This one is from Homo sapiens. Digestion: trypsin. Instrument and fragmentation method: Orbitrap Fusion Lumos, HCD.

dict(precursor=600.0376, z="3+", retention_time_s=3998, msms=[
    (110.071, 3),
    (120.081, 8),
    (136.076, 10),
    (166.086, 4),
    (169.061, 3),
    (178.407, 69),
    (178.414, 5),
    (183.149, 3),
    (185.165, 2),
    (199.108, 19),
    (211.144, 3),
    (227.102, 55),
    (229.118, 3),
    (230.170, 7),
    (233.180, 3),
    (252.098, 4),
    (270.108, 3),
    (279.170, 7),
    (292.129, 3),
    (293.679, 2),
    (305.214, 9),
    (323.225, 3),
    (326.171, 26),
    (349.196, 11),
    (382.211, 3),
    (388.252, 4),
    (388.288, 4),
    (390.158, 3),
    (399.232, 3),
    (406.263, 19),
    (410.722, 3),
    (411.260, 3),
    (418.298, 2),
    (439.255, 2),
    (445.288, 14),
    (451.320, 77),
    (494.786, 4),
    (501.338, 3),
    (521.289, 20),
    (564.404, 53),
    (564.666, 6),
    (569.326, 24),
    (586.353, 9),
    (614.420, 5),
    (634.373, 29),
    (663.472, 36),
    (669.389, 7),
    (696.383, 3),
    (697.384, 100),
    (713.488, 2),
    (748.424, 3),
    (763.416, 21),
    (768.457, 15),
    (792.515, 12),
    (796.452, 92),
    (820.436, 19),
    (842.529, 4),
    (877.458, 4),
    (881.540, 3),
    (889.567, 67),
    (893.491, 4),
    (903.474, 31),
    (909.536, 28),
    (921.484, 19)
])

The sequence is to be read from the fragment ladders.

Precursor at m/z 600.0376 and 3+, hence neutral mass 1797.091 Da.

For the y series, read from the C-terminus and start from water plus a proton (19.018):
y1 451.320: +432.302 = K(+304.21)
y2 564.404: +113.084 = L/I
y3 663.472: +99.068 = V
y4 792.515: +129.043 = E
y5 889.567: +97.052 = P
Difference between MH+ and the last y ion: 908.53 = a gap that this step does not resolve

With a proton (1.007) as the starting point, the b ladder from the N-terminus reads:
b1 406.263: +405.256 = T with the terminal +304.21
b2 569.326: +163.063 = Y
b3 697.384: +128.058 = Q
b4 796.452: +99.068 = V
b5 909.536: +113.084 = L/I

Result: (+304.21)-TYQVIPEVIK(+304.21), 1797.090 Da (calculated). The mass differences alone cannot distinguish L from I.

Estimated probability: 99%
Fragment assignments:
* 136.076 = Imm-Y
* 183.149 = int IP-CO
* 199.108 = int PE-CO
* 211.144 = int IP
* 227.102 = int PE
* 229.118 = int EV
* 292.129 = int YQ
* 305.214 = tag ion
* 326.171 = int PEV
* 388.252 = y4-NH3++
* 406.263 = b1
* 439.255 = int VIPE
* 445.288 = y5++
* 451.320 = y1
* 564.404 = y2
* 569.326 = b2
* 663.472 = y3
* 669.389 = a3
* 697.384 = b3
* 768.457 = a4
* 792.515 = y4
* 796.452 = b4
* 881.540 = a5
* 889.567 = y5
* 909.536 = b5